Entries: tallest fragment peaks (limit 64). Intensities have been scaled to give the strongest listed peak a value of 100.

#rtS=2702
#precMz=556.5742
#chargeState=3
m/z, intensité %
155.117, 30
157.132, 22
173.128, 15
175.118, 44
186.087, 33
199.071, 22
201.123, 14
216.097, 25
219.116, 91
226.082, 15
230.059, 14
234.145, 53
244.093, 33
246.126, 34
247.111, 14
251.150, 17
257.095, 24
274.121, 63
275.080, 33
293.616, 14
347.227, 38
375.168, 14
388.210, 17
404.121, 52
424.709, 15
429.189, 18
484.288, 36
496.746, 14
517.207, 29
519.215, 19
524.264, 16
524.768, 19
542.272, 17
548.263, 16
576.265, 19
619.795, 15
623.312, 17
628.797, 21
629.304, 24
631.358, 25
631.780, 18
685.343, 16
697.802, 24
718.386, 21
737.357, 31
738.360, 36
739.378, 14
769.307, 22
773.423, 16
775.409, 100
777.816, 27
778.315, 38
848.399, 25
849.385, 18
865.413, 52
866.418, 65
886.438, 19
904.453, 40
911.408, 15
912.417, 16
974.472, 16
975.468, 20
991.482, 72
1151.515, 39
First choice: LC[+57.0215]NEC[+57.0215]SEGSFHLSK (99%)
Elemental formula: C68H106N20O25S2; Theoretical neutral mass: 1666.7079 Da; Precursor error: -4.3 ppm; Source protein: Basement membrane-specific heparan sulfate proteoglycan core protein (Hspg2, A0A8C2N3A8); Location: 902-915; Species: Cricetulus griseus; Observed mass: 1666.701 Da; Residues whose order the peaks leave open: N3-E4, S13-K14
What each peak is:
y2 234.145
a2 246.126
b2 274.121
y3 347.227
y7^2 388.210
internal C[+57.0215]NE 404.121
internal GSFH 429.189
y4 484.288
b4 517.207
y10^2 576.265
y5 631.358
y11-H2O^2 631.780
y12^2 697.802
y6 718.386
y13-NH3^2 769.307
y7 775.409
y13^2 777.816
y13^2 iso1 778.315
y8-H2O 886.438
y8 904.453
y9 991.482
y10 1151.515
Apparently also in the isolation window: M[+15.9949]VQNSDFVR (2+, m/z 556.26): y1 175.118, b2 247.111, b3 375.168, y5 623.312, y6 737.357, y7 865.413

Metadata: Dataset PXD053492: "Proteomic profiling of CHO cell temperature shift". Sample organism: Cricetulus griseus. Experimental condition: strain: CHO-K1 (monoclonal antibody producing); material: cells; medium: SFM-II; treatment: temperature shift to 31 °C. Peptides were generated by digestion with trypsin. Spectra from Orbitrap Eclipse, fragmentation method HCD.